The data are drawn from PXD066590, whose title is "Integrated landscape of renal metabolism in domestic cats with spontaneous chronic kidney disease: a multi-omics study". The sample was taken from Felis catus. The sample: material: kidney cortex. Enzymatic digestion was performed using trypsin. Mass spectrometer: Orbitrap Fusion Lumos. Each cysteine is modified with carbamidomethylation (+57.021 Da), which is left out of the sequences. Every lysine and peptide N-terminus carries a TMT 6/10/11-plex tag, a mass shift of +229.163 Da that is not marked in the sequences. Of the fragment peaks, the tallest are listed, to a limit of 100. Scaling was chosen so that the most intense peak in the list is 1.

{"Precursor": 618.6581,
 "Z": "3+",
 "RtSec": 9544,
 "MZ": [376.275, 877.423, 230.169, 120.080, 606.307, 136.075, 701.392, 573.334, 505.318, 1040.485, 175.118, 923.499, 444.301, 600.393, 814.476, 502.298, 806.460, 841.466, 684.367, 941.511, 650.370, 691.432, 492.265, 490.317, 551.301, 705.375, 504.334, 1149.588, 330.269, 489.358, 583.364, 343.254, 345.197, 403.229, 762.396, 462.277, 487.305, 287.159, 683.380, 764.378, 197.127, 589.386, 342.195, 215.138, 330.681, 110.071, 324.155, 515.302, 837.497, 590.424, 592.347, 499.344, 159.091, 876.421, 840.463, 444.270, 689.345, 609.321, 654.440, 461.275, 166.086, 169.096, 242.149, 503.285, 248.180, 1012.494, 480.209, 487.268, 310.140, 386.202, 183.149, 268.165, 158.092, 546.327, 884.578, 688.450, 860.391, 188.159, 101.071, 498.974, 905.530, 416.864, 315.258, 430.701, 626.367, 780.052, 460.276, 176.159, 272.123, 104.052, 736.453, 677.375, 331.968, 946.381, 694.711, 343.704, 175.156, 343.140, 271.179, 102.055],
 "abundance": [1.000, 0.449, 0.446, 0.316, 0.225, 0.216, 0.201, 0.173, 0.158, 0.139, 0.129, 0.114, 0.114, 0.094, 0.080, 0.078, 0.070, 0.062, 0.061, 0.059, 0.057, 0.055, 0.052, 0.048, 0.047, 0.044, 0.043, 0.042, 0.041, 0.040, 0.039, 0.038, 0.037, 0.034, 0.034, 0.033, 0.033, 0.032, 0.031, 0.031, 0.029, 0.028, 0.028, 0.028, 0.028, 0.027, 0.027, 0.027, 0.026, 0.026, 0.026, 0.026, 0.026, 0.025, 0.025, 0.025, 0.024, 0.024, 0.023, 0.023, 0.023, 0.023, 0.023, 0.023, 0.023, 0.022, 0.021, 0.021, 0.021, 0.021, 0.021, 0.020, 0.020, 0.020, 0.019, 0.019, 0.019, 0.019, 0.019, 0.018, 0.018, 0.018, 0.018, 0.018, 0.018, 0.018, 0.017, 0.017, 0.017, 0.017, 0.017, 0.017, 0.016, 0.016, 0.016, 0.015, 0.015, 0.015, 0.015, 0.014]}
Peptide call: DFNVGDYIQAVLDR, probability 99%
Mods: only the fixed ones
Calculated monoisotopic mass: 1852.9522 Da
Bond coverage: 12 of 13
Species: Felis catus
Marked peaks:
  101.071 imm(Q)
  120.080 imm(F)
  136.075 imm(Y)
  158.092 y1-NH3
  175.118 y1
  230.169 cleaved tag
  272.123 VGD internal
  342.195 y6-H2O^2+
  345.197 b1
  386.202 y3-NH3
  403.229 y3
  492.265 b2
  502.298 y4
  573.334 y5
  606.307 b3
  683.380 y6-H2O
  684.367 y6-NH3
  701.392 y6
  705.375 b4
  762.396 b5
  814.476 y7
  860.391 b6-NH3
  877.423 b6
  1012.494 a7
  1040.485 b7
  1149.588 y10